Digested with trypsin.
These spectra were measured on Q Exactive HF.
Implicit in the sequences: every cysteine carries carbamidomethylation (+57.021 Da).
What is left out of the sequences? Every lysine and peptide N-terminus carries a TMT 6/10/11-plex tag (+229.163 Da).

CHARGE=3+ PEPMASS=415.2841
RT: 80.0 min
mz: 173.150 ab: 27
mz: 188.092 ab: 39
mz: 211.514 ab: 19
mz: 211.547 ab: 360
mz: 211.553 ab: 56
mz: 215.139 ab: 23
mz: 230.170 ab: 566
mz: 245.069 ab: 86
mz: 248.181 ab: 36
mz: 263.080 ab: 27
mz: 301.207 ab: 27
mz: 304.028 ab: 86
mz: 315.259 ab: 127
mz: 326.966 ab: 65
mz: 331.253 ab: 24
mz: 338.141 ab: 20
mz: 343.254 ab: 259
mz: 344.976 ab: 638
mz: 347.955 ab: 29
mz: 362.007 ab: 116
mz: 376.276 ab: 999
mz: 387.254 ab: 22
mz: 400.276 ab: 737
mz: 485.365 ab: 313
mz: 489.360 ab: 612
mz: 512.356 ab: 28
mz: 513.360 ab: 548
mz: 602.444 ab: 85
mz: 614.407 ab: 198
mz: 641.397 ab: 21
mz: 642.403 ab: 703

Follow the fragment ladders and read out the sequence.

The precursor has m/z 415.2841 and charge 3+, which gives a neutral mass of 1242.830 Da.

y series | from C-terminus | start H2O + H+ (19.018):
y1 376.276: +357.258 = K(+229.16)
y2 489.360: +113.084 = L/I
y3 602.444: +113.084 = L/I
Beyond the last y ion, up to the whole peptide (MH+): 641.39 = a gap (residues unknown)

For the b series, read from the N-terminus and start from a proton (1.007):
b1 343.254: +342.247 = L/I with the terminal +229.16
b2 400.276: +57.022 = G
b3 513.360: +113.084 = L/I
b4 642.403: +129.043 = E
Last b ion to MH+ minus water: 583.42 = a gap (residues unknown)

The spectrum is assigned to IGIEIIK, calculated mass 1242.832 Da. The ladders do not distinguish L from I.

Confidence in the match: very high
Peak assignments:
  376.276 y1
  400.276 b2
  642.403 b4
  489.360 y2
  230.170 whole tag
  513.360 b3
  485.365 a3
  343.254 b1
  614.407 a4
  315.259 a1
  602.444 y3